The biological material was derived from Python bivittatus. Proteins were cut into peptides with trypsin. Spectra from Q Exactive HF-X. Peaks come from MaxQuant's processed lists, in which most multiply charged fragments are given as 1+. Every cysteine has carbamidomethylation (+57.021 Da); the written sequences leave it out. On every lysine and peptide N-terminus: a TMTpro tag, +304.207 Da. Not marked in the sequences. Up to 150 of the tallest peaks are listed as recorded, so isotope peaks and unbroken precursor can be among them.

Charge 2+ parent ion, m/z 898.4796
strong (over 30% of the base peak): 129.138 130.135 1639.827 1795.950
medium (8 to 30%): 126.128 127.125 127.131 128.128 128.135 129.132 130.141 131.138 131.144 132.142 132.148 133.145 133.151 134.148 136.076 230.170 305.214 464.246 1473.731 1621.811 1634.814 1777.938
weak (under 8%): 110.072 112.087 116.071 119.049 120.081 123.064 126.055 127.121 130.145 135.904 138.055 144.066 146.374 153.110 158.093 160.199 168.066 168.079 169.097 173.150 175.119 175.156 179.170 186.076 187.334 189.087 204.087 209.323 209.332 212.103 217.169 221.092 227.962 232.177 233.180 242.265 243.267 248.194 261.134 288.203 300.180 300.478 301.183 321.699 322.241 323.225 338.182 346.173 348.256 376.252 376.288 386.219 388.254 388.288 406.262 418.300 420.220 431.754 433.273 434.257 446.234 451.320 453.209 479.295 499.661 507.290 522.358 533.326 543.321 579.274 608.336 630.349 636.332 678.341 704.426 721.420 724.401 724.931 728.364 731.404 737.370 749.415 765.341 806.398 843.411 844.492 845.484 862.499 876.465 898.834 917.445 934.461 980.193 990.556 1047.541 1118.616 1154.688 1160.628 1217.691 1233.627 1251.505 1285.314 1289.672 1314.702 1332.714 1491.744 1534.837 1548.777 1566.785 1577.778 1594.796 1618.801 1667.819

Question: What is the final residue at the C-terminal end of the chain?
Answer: The residue is arginine (R).

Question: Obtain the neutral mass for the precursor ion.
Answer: Computed: 1794.945 Da. Method: (m/z − 1.00728) × 2.

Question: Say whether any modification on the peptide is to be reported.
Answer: Yes, the peptide bears oxidation on W1.

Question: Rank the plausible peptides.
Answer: W[+15.9949]ELLQQVDTSTR 90%

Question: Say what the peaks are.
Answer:
| m/z | ion |
|---|---|
| 112.087 | immonium R-NH3 |
| 126.128 | reporter ion |
| 127.121 | reporter ion |
| 127.125 | reporter ion |
| 127.131 | reporter ion |
| 128.128 | reporter ion |
| 128.135 | reporter ion |
| 129.132 | reporter ion |
| 129.138 | reporter ion |
| 130.135 | reporter ion |
| 130.141 | reporter ion |
| 130.145 | reporter ion |
| 131.138 | reporter ion |
| 131.144 | reporter ion |
| 132.142 | reporter ion |
| 132.148 | reporter ion |
| 133.145 | reporter ion |
| 133.151 | reporter ion |
| 134.148 | reporter ion |
| 158.093 | y1-NH3 |
| 175.119 | y1 |
| 305.214 | tag ion |
| 346.173 | y3-NH3 |
| 446.234 | y4-H2O |
| 464.246 | y4 |
| 479.295 | a1 |
| 507.290 | b1 |
| 579.274 | y5 |
| 608.336 | a2 |
| 636.332 | b2 |
| 678.341 | y6 |
| 721.420 | a3 |
| 731.404 | b3-H2O |
| 749.415 | b3 |
| 806.398 | y7 |
| 844.492 | b4-H2O |
| 862.499 | b4 |
| 934.461 | y8 |
| 990.556 | b5 |
| 1047.541 | y9 |
| 1118.616 | b6 |
| 1160.628 | y10 |
| 1217.691 | b7 |
| 1289.672 | y11 |
| 1314.702 | b8-H2O |
| 1332.714 | b8 |
| 1795.950 | precursor |

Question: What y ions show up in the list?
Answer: y1, y4, y5, y6, y7, y8, y9, y10 and y11.

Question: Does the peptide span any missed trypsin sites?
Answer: The peptide contains none.

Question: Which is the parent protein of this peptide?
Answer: Keratin, type II cytoskeletal 1 (KRT1, P04264, Homo sapiens), residues 212 to 223.

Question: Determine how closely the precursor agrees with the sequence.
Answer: Calc. m/z 898.4791, error +0.5 ppm.